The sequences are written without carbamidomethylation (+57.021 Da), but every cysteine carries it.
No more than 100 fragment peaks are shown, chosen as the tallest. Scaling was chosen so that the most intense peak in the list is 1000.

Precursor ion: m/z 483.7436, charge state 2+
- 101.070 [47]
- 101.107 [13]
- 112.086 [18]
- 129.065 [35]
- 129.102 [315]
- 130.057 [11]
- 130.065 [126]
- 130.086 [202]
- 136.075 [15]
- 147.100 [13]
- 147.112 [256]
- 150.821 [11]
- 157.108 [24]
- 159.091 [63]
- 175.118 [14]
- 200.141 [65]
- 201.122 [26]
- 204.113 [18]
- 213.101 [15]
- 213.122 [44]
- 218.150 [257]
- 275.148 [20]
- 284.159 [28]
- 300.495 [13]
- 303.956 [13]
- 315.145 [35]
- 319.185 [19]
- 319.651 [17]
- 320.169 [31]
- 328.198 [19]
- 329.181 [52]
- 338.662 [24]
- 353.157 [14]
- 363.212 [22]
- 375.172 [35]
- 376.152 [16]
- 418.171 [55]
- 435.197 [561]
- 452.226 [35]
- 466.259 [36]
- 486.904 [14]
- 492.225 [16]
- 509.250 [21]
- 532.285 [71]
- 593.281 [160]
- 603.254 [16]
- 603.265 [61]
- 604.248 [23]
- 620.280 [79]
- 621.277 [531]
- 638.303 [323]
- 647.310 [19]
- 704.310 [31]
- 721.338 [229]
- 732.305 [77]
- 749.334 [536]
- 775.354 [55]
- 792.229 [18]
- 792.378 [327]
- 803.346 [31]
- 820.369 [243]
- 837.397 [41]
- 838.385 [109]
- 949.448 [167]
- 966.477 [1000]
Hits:
- RYDWQAK | almost certain, 99%
Modifications: none
Formula: C44H63N13O12
Monoisotopic mass: 965.4719 Da
Matched intensity: 79%
Matched peaks: p at 966.477 | b3 at 435.197 | b5 at 749.334 | b4 at 621.277 | a6 at 792.378 | y1-H2O at 129.102 | y2 at 218.150 | y1 at 147.112 | b6 at 820.369 | a5 at 721.338 | y1-NH3 at 130.086 | a4 at 593.281 | b5-NH3 at 732.305 | y4 at 532.285 | y2-H2O at 200.141 | imm. W at 159.091 | b4-H2O at 603.265 | b3-NH3 at 418.171 | y3-NH3 at 329.181 | imm. Q at 101.070 | b5(2+) at 375.172 | int. WQ at 315.145 | b6-NH3 at 803.346 | b2 at 320.169 | y2-NH3 at 201.122 | b4-NH3 at 604.248 | y3-H2O at 328.198 | y5 at 647.310 | imm. R-NH3 at 112.086 | imm. Y at 136.075 | imm. K at 101.107

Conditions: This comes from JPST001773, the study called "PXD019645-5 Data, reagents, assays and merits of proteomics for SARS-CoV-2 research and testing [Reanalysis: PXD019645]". The protease here was trypsin. The measurements were made on Orbitrap Fusion Lumos.